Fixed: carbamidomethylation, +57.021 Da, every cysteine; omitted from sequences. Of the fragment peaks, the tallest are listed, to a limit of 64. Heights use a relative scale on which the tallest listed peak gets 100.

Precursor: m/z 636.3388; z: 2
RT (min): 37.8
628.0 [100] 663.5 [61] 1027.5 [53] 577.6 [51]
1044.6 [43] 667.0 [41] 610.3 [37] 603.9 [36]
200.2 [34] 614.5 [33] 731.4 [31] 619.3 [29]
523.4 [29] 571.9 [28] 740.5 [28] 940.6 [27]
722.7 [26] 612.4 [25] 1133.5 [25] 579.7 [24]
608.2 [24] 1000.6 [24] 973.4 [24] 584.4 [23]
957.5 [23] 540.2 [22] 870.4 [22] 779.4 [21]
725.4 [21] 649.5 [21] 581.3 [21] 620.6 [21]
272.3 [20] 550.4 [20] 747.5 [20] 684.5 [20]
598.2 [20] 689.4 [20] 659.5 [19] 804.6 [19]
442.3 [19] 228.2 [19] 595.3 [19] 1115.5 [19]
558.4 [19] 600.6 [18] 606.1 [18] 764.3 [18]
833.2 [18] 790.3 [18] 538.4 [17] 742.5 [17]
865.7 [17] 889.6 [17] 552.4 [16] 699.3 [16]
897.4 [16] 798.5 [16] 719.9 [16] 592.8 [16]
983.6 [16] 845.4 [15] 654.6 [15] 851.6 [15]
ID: NLSSEEIARPR
Chance of being right: 99%
Precursor error: +0.1 ppm; Protein match: SH3-containing GRB2-like protein 3-interacting protein 1 (SGIP1, A0ABM5G895); Residues: 160-170; Protein's organism: Pogona vitticeps; Neutral mass: 1270.663 Da; Order not fixed by the main ion series: N1-L2, I7-R9, P10-R11
Peak identities: a2 200.2; b2 228.2; y2 272.3; y5-NH3 595.3; y5 612.4; y7 870.4; y8 957.5; b9 1000.6; y9 1044.6

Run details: The sample originates from Pogona vitticeps. The protease used was trypsin. Measurements were performed with Orbitrap Fusion Lumos as the instrument. MS2 resolution: low (0.5 m/z tolerance).